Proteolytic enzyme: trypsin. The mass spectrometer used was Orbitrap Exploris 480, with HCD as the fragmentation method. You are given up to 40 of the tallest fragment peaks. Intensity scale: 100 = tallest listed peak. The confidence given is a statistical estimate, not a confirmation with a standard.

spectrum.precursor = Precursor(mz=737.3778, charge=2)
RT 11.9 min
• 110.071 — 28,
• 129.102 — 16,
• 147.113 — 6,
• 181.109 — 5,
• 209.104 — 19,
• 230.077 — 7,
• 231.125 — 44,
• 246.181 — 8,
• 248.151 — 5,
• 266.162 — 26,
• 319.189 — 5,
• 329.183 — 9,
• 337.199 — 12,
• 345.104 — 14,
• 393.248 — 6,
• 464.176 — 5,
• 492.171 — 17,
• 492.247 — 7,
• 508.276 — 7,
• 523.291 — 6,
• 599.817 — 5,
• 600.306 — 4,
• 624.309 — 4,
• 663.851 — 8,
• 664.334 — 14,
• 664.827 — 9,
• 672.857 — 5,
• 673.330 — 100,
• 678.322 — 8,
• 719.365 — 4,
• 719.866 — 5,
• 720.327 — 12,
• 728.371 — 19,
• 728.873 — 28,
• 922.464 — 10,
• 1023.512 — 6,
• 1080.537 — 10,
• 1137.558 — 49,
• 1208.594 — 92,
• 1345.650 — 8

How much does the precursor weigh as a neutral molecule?
That works out to 1472.741 Da: (m/z − 1.00728) × 2.

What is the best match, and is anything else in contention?
KHAGGTGSFVRVEE
Posterior probability: 99%
Lower-ranked matches: none found

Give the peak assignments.
y8 = 922.464, y9 = 1023.512, y10 = 1080.537, y11 = 1137.558, y12 = 1208.594, y13 = 1345.650, y13++ = 673.330, b2 = 266.162, b3 = 337.199, b13++ = 663.851, b2-H2O = 248.151, b3-H2O = 319.189, p-H2O++ = 728.371, internal-HA-CO = 181.109, internal-HA = 209.104, immonium H = 110.071, p-H2O++ 13C = 728.873

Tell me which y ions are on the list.
y8, y9, y10, y11, y12 and y13.